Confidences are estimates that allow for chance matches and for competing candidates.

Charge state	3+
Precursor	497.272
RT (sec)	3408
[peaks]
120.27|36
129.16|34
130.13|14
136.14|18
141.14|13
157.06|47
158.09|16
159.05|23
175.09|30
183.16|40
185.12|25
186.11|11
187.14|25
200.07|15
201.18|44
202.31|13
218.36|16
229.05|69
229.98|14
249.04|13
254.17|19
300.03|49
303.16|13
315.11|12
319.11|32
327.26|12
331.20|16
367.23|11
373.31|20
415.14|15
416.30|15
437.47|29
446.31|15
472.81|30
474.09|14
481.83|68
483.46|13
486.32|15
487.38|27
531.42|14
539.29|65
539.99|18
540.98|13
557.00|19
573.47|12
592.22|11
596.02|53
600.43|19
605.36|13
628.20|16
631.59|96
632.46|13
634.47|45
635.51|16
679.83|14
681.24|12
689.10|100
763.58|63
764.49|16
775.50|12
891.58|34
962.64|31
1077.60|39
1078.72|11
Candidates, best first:
1. LDALDAQEFAIKR (confidence 0.99)
PTMs: none; Formula: C66H108N18O21; Stretches of unproven order: none
Annotated peaks:
m/z 120.27: F immonium
m/z 157.06: y1-H2O
m/z 175.09: y1
m/z 201.18: a2
m/z 229.05: b2
m/z 300.03: b3 or b6^2+
m/z 303.16: y2
m/z 416.30: y3
m/z 437.47: y7-H2O^2+
m/z 446.31: y7^2+
m/z 481.83: y8^2+
m/z 487.38: y4
m/z 539.29: y9^2+
m/z 596.02: y10^2+
m/z 631.59: y11^2+
m/z 634.47: y5
m/z 635.51: y5 M+1
m/z 689.10: y12^2+
m/z 763.58: y6
m/z 764.49: y6 M+1
m/z 891.58: y7
m/z 962.64: y8
m/z 1077.60: y9
m/z 1078.72: y9 M+1

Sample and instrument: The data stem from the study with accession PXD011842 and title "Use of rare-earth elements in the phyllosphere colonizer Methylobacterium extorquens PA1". This sample is of Methylorubrum extorquens PA1 origin. Sample conditions: strain: PA1; material: bacterial cells. The digesting enzyme was trypsin. Spectra were acquired by HCD fragmentation; the instrument was Orbitrap Fusion. Fragments were measured at unit resolution, so match them within 0.5 m/z.